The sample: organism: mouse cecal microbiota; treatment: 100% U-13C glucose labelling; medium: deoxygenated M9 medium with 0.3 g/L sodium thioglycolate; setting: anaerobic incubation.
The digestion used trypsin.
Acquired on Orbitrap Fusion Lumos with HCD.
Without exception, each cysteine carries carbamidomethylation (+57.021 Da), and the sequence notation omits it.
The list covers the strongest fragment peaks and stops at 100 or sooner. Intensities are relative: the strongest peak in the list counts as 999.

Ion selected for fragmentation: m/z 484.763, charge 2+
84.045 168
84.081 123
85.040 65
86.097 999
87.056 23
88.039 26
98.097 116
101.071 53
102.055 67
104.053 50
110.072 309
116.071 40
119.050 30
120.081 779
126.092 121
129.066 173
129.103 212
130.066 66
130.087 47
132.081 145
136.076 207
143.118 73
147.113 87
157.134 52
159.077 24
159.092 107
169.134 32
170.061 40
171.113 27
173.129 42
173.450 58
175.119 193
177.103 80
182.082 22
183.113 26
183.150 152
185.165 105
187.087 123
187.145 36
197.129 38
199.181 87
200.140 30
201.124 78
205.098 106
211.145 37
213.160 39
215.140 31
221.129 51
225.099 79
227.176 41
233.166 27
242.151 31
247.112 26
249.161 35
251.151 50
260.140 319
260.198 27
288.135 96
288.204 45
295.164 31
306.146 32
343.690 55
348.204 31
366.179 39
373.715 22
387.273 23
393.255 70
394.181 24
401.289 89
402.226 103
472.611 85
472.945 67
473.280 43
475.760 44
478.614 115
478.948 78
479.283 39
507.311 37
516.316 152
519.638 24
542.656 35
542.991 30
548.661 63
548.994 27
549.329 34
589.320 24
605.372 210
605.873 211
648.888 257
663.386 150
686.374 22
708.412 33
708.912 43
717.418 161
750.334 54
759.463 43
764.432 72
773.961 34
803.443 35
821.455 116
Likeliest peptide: FGTFDLLR
ID confidence: 0.99
Modifications: none
Calculated mass: 967.5127 Da
Explained intensity: 35%
Measured neutral mass: 967.511 Da
Assigned peaks:
86.10,imm L/I
120.08,imm F
175.12,y(1)
516.32,y(4)
663.39,y(5)
187.09,b(2)-H2O
821.46,y(7)
205.10,b(2)
402.23,y(7)-H2O 2+
288.14,b(3)-H2O
401.29,y(3)
177.10,a(2)
764.43,y(6)
288.20,y(2)
475.76,prec-H2O 2+
803.44,y(7)-H2O
306.15,b(3)
88.04,imm D
373.72,y(6)-H2O 2+